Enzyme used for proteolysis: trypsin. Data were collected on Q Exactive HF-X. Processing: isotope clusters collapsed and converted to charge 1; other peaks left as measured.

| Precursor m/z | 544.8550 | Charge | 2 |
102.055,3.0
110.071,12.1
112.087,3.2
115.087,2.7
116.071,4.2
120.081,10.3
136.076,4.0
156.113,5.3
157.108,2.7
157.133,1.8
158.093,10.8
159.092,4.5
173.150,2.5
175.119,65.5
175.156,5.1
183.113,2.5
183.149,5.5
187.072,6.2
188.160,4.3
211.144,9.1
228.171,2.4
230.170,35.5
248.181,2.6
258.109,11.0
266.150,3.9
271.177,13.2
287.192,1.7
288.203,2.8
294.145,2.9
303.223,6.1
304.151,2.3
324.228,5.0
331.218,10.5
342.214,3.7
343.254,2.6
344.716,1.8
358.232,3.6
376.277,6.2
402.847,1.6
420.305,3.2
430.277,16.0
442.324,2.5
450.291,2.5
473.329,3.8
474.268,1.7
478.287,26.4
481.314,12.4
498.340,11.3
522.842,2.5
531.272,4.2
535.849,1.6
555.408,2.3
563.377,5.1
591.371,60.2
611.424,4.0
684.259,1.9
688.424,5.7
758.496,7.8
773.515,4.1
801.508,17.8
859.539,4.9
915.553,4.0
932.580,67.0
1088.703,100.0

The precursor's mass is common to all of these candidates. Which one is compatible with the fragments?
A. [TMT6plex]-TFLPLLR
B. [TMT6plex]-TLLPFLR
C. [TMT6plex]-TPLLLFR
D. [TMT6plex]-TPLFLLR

Candidate A.

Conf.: 99%
Fragment assignments: 175.119 [y1+] | 288.203 [y2+] | 498.340 [y4+] | 611.424 [y5+] | 758.496 [y6+] | 331.218 [b1+] | 478.287 [b2+] | 591.371 [b3+] | 688.424 [b4+] | 801.508 [b5+] | 157.108 [y1-H2O+] | 158.093 [y1-NH3+] | 271.177 [y2-NH3+] | 481.314 [y4-NH3+] | 303.223 [a1+] | 450.291 [a2+] | 563.377 [a3+] | 773.515 [a5+] | 535.849 [precursor-H2O++] | 1088.703 [precursor+] | 183.149 [internal-LP-CO] | 211.144 [internal-LP] | 324.228 [internal-LPL] | 112.087 [immonium R-NH3] | 120.081 [immonium F] | 230.170 [intact tag]